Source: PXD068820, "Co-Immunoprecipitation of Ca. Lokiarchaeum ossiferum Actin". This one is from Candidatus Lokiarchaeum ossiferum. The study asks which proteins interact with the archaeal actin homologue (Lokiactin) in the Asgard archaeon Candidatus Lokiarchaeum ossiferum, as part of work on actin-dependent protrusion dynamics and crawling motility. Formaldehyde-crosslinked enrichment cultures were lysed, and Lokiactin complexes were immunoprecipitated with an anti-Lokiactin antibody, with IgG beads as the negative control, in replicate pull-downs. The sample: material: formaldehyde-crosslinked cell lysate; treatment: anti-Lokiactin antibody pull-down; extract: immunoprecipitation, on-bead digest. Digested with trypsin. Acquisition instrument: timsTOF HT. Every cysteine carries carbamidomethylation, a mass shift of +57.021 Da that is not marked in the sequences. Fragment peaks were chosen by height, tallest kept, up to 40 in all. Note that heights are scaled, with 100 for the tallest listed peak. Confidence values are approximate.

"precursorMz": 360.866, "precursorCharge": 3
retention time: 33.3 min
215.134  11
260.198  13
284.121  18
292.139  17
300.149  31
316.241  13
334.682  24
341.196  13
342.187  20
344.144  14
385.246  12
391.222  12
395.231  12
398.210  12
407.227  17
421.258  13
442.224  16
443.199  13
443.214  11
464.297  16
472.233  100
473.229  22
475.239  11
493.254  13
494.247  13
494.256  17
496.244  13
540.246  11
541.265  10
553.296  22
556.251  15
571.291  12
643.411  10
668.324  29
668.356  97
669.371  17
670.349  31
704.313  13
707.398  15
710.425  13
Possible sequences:
- GEIIPVMGHK	50%
- GELIPVMGHK	50%
Observed mass: 1079.576 Da
Peak assignments (first sequence): {"y3": 341.20, "y4": 472.23, "y5": 571.29, "y6": 668.36, "y6++": 334.68, "y7++": 391.22, "b4-H2O": 395.23}